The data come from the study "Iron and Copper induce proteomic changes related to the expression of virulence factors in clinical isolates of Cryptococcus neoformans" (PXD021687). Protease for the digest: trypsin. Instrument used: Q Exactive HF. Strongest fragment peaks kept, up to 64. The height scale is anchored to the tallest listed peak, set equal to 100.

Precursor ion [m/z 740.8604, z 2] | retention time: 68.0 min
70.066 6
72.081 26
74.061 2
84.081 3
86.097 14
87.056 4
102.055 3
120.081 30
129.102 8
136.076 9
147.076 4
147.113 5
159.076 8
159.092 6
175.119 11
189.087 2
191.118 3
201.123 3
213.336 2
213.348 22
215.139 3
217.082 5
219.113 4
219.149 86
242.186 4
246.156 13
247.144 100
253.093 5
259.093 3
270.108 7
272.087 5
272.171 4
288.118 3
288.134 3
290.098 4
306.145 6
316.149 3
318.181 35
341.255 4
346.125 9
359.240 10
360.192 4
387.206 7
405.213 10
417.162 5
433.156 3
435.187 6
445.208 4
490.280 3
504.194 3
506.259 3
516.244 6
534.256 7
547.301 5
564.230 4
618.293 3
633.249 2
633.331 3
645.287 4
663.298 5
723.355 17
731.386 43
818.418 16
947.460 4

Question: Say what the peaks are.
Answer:
- 175.119: y1
- 246.156: y2
- 359.240: y3
- 490.280: y4
- 547.301: y5
- 731.386: y7
- 818.418: y8
- 947.460: y9
- 247.144: b2
- 318.181: b3
- 405.213: b4
- 534.256: b5
- 663.298: b6
- 387.206: b4-H2O
- 516.244: b5-H2O
- 645.287: b6-H2O
- 219.149: a2
- 506.259: a5
- 159.076: internal AS
- 189.087: internal SE-CO
- 191.118: internal FA-CO
- 217.082: internal SE
- 219.113: internal FA
- 259.093: internal EE
- 270.108: internal ASE-H2O
- 288.118: internal ASE
- 288.134: internal FAS-H2O
- 306.145: internal FAS
- 346.125: internal SEE
- 417.162: internal ASEE
- 433.156: internal SEES
- 435.187: internal FASE
- 70.066: immonium P
- 72.081: immonium V
- 86.097: immonium L/I
- 102.055: immonium E
- 120.081: immonium F

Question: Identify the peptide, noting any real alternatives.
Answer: VFASEESPSGMLAR [99%]

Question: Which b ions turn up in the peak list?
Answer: b2, b3, b4, b5 and b6.

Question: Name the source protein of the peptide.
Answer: Rho GDP-dissociation inhibitor (CNAG_03316, J9VPZ7), residues 152 to 165.

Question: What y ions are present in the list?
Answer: y1, y2, y3, y4, y5, y7, y8 and y9.